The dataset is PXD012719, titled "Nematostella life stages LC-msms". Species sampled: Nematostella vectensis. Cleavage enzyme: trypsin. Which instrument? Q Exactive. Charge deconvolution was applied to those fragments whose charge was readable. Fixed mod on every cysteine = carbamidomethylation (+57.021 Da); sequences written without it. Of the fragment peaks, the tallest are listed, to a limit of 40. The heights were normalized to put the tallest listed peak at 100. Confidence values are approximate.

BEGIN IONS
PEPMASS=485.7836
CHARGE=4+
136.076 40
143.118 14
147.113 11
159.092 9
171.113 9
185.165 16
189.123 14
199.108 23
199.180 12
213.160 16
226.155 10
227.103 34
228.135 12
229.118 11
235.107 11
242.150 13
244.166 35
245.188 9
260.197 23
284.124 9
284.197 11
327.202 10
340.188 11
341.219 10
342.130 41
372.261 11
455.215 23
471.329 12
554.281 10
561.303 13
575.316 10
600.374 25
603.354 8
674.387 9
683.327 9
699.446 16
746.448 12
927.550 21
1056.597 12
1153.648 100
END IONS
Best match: IGAVVYALPEDLVEVKPK
Chance of being right: 0.99
Elemental formula: C91H150N20O26
Calculated mass: 1939.1030 Da
Mass error: +1.2 ppm
Share of listed intensity explained: 82%
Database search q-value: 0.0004
Precursor neutral mass: 1939.105 Da
Interpreted peaks: {"1153.648": "y10", "342.130": "int PED", "136.076": "Y immonium", "244.166": "y2", "227.103": "int PE", "600.374": "y5", "455.215": "int LPED", "199.108": "int PE-CO", "927.550": "y8", "185.165": "int LV-CO", "213.160": "int LV", "699.446": "y6", "143.118": "a2", "242.150": "b3", "228.135": "int GAV", "1056.597": "y9", "471.329": "y4", "372.261": "y3", "235.107": "int YA", "340.188": "int LPE", "147.113": "y1", "229.118": "int DL", "341.219": "b4", "327.202": "int GAVV", "554.281": "int PEDLV", "226.155": "y2-H2O", "674.387": "b7", "171.113": "b2", "683.327": "int PEDLVE", "603.354": "b6"}